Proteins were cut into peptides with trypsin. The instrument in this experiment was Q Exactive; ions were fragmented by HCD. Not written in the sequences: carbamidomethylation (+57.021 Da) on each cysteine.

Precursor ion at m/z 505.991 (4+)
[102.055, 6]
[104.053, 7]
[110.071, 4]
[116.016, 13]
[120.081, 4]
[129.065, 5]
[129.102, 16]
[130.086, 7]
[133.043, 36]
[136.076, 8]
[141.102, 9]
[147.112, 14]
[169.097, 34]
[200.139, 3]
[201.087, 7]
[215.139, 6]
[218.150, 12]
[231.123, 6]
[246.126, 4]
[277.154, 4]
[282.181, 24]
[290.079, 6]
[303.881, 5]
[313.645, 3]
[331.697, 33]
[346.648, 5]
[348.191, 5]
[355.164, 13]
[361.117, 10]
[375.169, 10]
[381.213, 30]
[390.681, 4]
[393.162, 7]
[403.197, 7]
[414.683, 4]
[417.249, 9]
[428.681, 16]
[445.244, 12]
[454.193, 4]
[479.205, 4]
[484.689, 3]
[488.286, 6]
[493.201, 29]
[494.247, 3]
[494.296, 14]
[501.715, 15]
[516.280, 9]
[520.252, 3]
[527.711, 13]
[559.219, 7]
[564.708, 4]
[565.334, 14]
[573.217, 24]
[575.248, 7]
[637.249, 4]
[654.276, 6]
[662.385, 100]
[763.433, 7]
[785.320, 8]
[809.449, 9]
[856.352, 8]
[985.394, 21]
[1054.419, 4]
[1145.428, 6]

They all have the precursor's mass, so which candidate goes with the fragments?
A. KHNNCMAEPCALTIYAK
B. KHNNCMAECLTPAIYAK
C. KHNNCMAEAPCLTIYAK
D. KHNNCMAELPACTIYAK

Answer: B
Matched fragment ions of the b and y series: 12 for A, 18 for B, 12 for C and 12 for D.

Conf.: 0.99
Ion assignments: 147.112 y1, 218.150 y2, 381.213 y3, 494.296 y4, 565.334 y5, 662.385 y6, 331.697 y6²⁺, 763.433 y7, 494.247 b4, 654.276 b5, 785.320 b6, 393.162 b6²⁺, 856.352 b7, 428.681 b7²⁺, 985.394 b8, 493.201 b8²⁺, 1145.428 b9, 573.217 b9²⁺, 129.102 y1-H2O, 130.086 y1-NH3, 200.139 y2-H2O, 637.249 b5-NH3, 484.689 b8-NH3²⁺, 564.708 b9-NH3²⁺, 141.102 internal PA-CO, 169.097 internal PA, 201.087 internal AE, 215.139 internal LT, 277.154 internal IY, 282.181 internal PAI, 290.079 internal EC, 348.191 internal AIY, 361.117 internal AEC, 375.169 internal CLT, 445.244 internal PAIY, 516.280 internal PAIYA, 102.055 immonium E, 104.053 immonium M, 110.071 immonium H, 133.043 immonium C(cam), 136.076 immonium Y